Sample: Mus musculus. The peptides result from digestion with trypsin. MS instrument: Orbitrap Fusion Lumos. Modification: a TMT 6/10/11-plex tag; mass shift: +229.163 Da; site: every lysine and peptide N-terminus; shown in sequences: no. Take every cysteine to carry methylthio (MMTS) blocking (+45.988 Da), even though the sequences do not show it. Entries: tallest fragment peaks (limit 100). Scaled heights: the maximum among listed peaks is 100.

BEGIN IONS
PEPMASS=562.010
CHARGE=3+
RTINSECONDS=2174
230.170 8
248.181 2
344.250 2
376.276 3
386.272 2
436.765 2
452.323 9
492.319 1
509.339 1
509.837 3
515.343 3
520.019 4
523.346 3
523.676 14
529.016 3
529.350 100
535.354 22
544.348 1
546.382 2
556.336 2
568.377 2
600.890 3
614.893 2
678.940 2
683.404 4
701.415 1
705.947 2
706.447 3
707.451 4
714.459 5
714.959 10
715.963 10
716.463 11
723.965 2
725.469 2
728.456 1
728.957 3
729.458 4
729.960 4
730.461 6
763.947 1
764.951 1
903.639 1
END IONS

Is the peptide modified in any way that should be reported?
Yes, it carries phosphorylation on S3.

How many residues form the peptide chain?
Number of residues: 8.

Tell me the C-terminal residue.
Lysine, written K.

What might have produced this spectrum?
* RLS[Phospho]DKGLK (firm, 99%)

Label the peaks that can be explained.
376.276 y1; 546.382 y3; 903.639 y4; 452.323 y4 2+; 509.837 y5 2+; 386.272 b1; 544.348 y6-H3PO4 2+; 600.890 y7-H3PO4 2+; 568.377 b3-H3PO4; 683.404 b4-H3PO4; 529.350 precursor-H3PO4 3+; 556.336 precursor-NH3 3+; 230.170 cleaved tag

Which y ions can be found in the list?
y1, y3, y4 and y5.

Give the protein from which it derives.
Heterogeneous nuclear ribonucleoprotein U (Hnrnpu, Q8VEK3), residues 24 to 31.